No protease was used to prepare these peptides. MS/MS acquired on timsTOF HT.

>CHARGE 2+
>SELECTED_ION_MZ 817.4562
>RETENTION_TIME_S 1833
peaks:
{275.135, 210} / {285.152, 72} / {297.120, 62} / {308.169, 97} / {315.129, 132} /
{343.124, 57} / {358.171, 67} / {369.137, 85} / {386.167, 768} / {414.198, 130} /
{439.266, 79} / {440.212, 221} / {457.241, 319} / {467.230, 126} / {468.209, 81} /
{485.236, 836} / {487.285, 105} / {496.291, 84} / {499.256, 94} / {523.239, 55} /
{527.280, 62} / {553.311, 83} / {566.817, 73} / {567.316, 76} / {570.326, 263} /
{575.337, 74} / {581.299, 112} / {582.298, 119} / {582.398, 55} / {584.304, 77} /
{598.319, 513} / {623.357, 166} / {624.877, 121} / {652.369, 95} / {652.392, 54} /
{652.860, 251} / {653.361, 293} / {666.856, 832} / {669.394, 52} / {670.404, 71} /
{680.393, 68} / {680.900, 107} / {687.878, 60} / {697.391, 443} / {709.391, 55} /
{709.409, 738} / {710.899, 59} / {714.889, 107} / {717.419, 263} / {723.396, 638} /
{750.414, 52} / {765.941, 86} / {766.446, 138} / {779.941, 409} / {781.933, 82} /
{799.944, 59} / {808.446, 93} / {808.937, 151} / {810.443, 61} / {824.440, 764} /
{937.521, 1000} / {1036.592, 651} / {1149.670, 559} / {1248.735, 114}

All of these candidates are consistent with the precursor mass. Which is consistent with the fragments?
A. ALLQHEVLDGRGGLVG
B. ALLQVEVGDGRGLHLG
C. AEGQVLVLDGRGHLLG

C - AEGQVLVLDGRGHLLG. The b and y ion matches total 2 for A, 9 for B and 20 for C.

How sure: almost certain
Labelled peaks: [(439.266, "y(4)"), (496.291, "y(5)"), (652.392, "y(6)"), (709.409, "y(7)"), (824.440, "y(8)"), (937.521, "y(9)"), (1036.592, "y(10)"), (1149.670, "y(11)"), (575.337, "y(11)++"), (1248.735, "y(12)"), (624.877, "y(12)++"), (717.419, "y(14)++"), (781.933, "y(15)++"), (386.167, "b(4)"), (485.236, "b(5)"), (598.319, "b(6)"), (697.391, "b(7)"), (666.856, "b(13)++"), (723.396, "b(14)++"), (779.941, "b(15)++"), (680.393, "y(13)-NH3++"), (369.137, "b(4)-NH3"), (467.230, "b(5)-H2O"), (468.209, "b(5)-NH3"), (581.299, "b(6)-NH3"), (714.889, "b(14)-NH3++"), (358.171, "a(4)"), (457.241, "a(5)"), (570.326, "a(6)"), (669.394, "a(7)"), (808.446, "p-H2O++"), (808.937, "p-NH3++"), (297.120, "internal-EGQ-H2O"), (308.169, "internal-GHL"), (315.129, "internal-EGQ"), (414.198, "internal-EGQV"), (680.900, "y(13)-NH3++ M+1")]